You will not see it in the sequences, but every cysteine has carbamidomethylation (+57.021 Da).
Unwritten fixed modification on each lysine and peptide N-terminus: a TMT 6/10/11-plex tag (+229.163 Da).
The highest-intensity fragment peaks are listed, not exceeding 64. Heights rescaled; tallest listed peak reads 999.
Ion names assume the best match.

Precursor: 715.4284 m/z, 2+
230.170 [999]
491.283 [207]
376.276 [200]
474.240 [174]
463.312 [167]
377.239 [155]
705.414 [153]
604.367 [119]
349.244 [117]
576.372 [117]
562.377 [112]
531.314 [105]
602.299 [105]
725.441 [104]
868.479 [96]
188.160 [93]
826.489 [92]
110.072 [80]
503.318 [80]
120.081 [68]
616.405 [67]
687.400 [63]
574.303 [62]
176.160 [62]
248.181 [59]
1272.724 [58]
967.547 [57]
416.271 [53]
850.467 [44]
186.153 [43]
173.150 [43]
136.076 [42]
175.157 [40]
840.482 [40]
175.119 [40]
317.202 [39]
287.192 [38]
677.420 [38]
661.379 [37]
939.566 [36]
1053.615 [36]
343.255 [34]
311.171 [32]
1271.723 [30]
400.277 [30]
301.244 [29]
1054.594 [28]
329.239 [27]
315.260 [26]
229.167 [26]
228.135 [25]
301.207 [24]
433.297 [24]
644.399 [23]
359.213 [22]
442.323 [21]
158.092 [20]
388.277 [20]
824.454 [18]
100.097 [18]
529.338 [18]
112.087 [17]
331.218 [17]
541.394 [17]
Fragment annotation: Imm-F at 120.08, Imm-Y at 136.08, int(NL) at 228.14, tag ion at 230.17, a1 at 349.24, y1 at 376.28, b1 at 377.24, y2 at 463.31, b2 at 491.28, y3 at 562.38, a3 at 576.37, b3 at 604.37, a4 at 677.42, b4-H2O at 687.40, b4 at 705.41, y4 at 725.44, y5 at 826.49, a5 at 840.48, b5-H2O at 850.47, b5 at 868.48, y6 at 939.57, b6 at 967.55, y7 at 1053.62
Likeliest peptide: FNLTYVSK - 0.99
PTMs: only the fixed ones
Chemical formula: C62[13C]8H110N12[15N]2O17
Mass error: +2.8 ppm
Intensity explained: 63%
Cleavages seen: 7 of 7
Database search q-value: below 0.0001
From protein: Threonine--tRNA ligase 2, cytoplasmic (Tars3, Q8BLY2)
Position in protein: 638-645
Residues whose order the peaks leave open: none

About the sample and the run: The material is from Mus musculus. Recorded for this sample: material: skeletal muscle. The digesting enzyme was trypsin. MS used: Q Exactive HF.